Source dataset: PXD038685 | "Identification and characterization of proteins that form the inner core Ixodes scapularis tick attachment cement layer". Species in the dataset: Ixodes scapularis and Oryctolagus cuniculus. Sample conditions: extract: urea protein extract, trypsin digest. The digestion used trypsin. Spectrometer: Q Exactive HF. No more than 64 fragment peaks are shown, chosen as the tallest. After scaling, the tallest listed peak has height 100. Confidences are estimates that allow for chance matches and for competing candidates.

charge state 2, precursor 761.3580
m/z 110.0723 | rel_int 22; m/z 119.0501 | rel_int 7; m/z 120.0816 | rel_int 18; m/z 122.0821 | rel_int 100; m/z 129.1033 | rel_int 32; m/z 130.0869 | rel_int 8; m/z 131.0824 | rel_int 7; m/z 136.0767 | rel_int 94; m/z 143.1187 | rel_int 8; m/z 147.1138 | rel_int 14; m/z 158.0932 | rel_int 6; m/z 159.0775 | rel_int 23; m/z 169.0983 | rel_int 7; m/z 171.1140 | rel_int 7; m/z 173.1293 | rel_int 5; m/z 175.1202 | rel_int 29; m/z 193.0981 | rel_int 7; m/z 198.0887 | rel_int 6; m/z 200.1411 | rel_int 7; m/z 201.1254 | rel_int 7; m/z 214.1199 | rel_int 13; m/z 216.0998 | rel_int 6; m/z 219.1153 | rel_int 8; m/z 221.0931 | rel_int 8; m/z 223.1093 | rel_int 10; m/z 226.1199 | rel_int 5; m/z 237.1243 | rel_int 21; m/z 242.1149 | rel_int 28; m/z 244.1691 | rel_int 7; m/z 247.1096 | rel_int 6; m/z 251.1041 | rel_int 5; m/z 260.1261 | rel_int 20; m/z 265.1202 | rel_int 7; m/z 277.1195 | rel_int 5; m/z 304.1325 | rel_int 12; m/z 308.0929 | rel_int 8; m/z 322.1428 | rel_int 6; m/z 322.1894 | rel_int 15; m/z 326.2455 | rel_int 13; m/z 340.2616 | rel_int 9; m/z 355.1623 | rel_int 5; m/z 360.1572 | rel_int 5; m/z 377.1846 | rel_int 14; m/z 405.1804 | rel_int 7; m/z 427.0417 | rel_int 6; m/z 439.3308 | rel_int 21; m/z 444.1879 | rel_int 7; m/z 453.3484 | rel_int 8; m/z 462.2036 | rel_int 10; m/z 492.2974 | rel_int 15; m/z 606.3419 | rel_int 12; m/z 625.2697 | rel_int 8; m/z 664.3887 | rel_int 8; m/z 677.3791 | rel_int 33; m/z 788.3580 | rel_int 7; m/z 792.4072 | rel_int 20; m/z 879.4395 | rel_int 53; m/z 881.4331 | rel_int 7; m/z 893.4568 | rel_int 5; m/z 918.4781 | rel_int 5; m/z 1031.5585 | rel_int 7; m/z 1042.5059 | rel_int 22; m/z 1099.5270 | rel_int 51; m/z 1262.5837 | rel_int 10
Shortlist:
1) TGTYGYSDANGLFR, 0.99
Modifications: none; Monoisotopic mass: 1520.6896 Da; Bonds covered: 11 of 13; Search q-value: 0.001; Protein match: Cuticle protein, putative (8050432, B7PEU3); Precursor neutral mass: 1520.701 Da; Order not fixed by the main ion series: T1-G2, G11-L12
Fragment assignments:
120.0816  imm(F)
131.0824  a2
136.0767  imm(Y)
143.1187  internal GL-CO
158.0932  y1-NH3
159.0775  b2
171.1140  internal GL
175.1202  y1
193.0981  internal YG-CO
221.0931  internal YG
223.1093  internal YS-CO
237.1243  internal TY-CO
242.1149  b3-H2O
247.1096  internal TY-H2O
251.1041  internal YS
260.1261  b3
265.1202  internal TY
304.1325  internal GTY-H2O
322.1428  internal GTY
322.1894  y2
405.1804  b4-H2O
462.2036  b5-H2O
492.2974  y4
606.3419  y5
625.2697  b6-H2O
677.3791  y6
792.4072  y7
879.4395  y8
1042.5059  y9
1099.5270  y10
1262.5837  y11